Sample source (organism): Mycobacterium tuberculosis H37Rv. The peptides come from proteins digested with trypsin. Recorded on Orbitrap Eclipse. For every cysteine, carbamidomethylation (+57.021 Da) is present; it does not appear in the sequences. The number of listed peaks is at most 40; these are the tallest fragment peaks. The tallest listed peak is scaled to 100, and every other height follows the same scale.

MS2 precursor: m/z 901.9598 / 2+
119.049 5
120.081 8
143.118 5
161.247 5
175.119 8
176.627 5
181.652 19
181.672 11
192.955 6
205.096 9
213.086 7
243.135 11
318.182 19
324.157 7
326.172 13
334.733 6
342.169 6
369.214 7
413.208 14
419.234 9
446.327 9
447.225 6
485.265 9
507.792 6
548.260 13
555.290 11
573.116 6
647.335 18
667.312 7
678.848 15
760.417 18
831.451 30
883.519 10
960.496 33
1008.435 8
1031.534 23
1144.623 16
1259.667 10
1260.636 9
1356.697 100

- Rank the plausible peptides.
  FGIEPDLAEALVCAAAR [99%]

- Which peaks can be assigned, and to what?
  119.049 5 ?
120.081 8 imm. F
143.118 5 ?
161.247 5 ?
175.119 8 y1+
176.627 5 ?
181.652 19 ?
181.672 11 ?
192.955 6 ?
205.096 9 b2+
213.086 7 internal-PD
243.135 11 internal-IE
318.182 19 b3+
324.157 7 ?
326.172 13 internal-PDL
334.733 6 ?
342.169 6 ?
369.214 7 ?
413.208 14 ?
419.234 9 ?
446.327 9 ?
447.225 6 b4+
485.265 9 ?
507.792 6 ?
548.260 13 y5+
555.290 11 ?
573.116 6 ?
647.335 18 y6+
667.312 7 ?
678.848 15 y13++
760.417 18 y7+
831.451 30 y8+
883.519 10 ?
960.496 33 y9+
1008.435 8 ?
1031.534 23 y10+
1144.623 16 y11+
1259.667 10 ?
1260.636 9 ?
1356.697 100 y13+